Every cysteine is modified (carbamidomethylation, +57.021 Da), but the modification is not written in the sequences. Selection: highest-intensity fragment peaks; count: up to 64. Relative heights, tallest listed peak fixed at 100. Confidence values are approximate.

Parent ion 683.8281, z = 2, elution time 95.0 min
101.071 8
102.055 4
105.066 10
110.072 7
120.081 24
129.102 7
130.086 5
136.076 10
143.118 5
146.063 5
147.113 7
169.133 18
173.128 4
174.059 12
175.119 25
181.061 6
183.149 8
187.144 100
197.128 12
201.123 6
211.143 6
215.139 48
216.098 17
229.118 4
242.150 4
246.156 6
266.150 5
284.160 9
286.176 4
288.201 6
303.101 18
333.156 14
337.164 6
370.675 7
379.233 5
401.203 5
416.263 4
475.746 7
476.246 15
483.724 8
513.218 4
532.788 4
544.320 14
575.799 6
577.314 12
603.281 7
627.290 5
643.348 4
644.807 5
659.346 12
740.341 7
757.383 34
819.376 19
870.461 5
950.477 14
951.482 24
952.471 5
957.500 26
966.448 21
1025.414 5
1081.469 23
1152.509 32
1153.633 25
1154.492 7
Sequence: TLADFCDQQLR
Est. probability: 99%
Modified residues: only the fixed ones | Molecular formula: C57H91N17O20S | Calculated mass: 1365.6347 Da | Cleavages seen: 9 of 10 | Protein match: DNA-dependent protein kinase catalytic subunit (PRKDC, P78527) | Measured neutral mass: 1365.642 Da
Fragment assignments: 175.119 y(1) | 288.201 y(2) | 416.263 y(3) | 544.320 y(4) | 659.346 y(5) | 819.376 y(6) | 966.448 y(7) | 483.724 y(7)++ | 1081.469 y(8) | 1152.509 y(9) | 215.139 b(2) | 286.176 b(3) | 401.203 b(4) | 197.128 b(2)-H2O | 187.144 a(2) | 242.150 internal QL | 101.071 imm. Q | 120.081 imm. F

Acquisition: Sample from Homo sapiens. Fragmentation was done with HCD.